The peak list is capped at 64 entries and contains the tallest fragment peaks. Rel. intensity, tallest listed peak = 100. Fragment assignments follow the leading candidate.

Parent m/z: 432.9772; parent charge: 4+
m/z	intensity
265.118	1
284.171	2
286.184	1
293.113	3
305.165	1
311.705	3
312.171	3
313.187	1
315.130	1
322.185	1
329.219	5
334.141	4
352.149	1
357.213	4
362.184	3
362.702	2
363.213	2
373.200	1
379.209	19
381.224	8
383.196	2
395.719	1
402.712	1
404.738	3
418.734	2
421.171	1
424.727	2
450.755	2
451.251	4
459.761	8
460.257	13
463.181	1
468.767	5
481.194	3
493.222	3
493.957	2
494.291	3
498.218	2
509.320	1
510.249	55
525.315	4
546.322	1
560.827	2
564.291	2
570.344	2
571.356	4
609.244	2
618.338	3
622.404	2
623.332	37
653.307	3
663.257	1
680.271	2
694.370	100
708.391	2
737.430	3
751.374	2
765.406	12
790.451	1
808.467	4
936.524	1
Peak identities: 284.171: y2 +HK, 381.224: y3 +P, 509.320: y4 +K, 622.404: y5 +L, 311.705: y5^2, 737.430: y6 +D, 808.467: y7 +A, 404.738: y7^2, 936.524: y8 +Q, 468.767: y8^2, 560.827: y10^2 +AI, 352.149: b3 +TSY, 481.194: b4 +E, 363.213: y3-18, 790.451: y7-18, 459.761: y8-18^2, 460.257: y8-17^2, 334.141: b3-18, 463.181: b4-18, 663.257: b6-17
Call: TSYEQAIQADLKPHK, firm, 99%
PTMs: none
Formula: C76H121N21O25
Monoisotopic mass: 1727.8842 Da
Error: -2.6 ppm
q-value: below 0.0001
From protein: Homogentisate 1,2-dioxygenase (hmgA, Q1D8L9)
Taxon: Myxococcus xanthus
Stretches of unproven order: T1-Y3, A6-I7, H14-K15
Probably co-isolated: TAAIMGFR [z=2] - 322.185: y2, 357.213: b4, 379.209: y3, 510.249: y4, 623.332: y5, 694.370: y6, 765.406: y7

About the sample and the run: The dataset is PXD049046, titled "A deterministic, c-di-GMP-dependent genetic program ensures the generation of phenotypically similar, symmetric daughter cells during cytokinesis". The analysed material came from Myxococcus xanthus. The study asks how the diguanylate cyclase DmxA is recruited to the cell division site in Myxococcus xanthus and how its cytokinesis-timed c-di-GMP burst yields phenotypically similar daughter cells. Proximity labelling with miniTurbo-tagged baits (DmxA, FtsK) versus an sfGFP-miniTurbo control was used in cephalexin-treated cells to find divisome partners. Conditions of this sample: material: cells; treatment: biotin 100 µM and cephalexin 35 µg/ml; time: 4 h; medium: 1% CTT liquid medium; extract: streptavidin enrichment of biotinylated proteins, on-bead tryptic digest. Proteins were cut into peptides with trypsin. The spectra come from Orbitrap Exploris 480, and fragmentation was by HCD.